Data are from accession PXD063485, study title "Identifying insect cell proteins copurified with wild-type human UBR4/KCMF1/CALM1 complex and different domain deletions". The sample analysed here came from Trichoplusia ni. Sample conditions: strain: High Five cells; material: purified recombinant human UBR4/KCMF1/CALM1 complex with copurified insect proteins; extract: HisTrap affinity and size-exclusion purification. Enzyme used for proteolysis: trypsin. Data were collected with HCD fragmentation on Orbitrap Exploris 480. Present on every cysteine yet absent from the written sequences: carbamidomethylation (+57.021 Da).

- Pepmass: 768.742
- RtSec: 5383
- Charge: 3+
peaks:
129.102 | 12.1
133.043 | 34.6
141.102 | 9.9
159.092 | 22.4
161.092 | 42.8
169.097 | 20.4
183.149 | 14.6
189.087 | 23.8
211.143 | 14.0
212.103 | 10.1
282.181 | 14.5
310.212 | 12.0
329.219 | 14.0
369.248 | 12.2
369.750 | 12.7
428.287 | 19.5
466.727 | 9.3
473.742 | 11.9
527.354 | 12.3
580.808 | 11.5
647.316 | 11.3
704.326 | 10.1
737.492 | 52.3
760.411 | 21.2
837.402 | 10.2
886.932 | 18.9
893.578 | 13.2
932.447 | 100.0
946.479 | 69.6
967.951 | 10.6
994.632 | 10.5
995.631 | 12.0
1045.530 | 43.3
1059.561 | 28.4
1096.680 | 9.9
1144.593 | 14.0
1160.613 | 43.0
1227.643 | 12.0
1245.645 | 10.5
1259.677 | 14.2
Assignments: y8 (946.479), y8²⁺ (473.742), y9 +I (1059.561), y10 +T (1160.613), y10²⁺ (580.808), y11 +V (1259.677), b5 (647.316), b8 +LGD (932.447), b8²⁺ (466.727), b9 +I (1045.530), b10 +V (1144.593), b11 +T (1245.645), y1-H2O (129.102), y3-H2O (329.219), b11-H2O (1227.643), internal PL-CO (183.149), internal PL (211.143), immonium C(cam) (133.043)
Likeliest peptide: FRDVELGDIVTIGECRPLSK [highly likely, 90%]
Mods: only the fixed ones
Formula: C100H166N28O32S
Monoisotopic mass: 2303.1944 Da
Matched intensity: 55%
Source protein: Small ribosomal subunit protein uS17 (LOC113499276, A0A7E5W4F0)
Residues: 115-134
Protein's organism: Trichoplusia ni
Precursor neutral mass: 2303.204 Da
Peptide ends: one end was not made by the enzyme
Residues the ladder does not order: F1-E5, L6-D8, G13-K20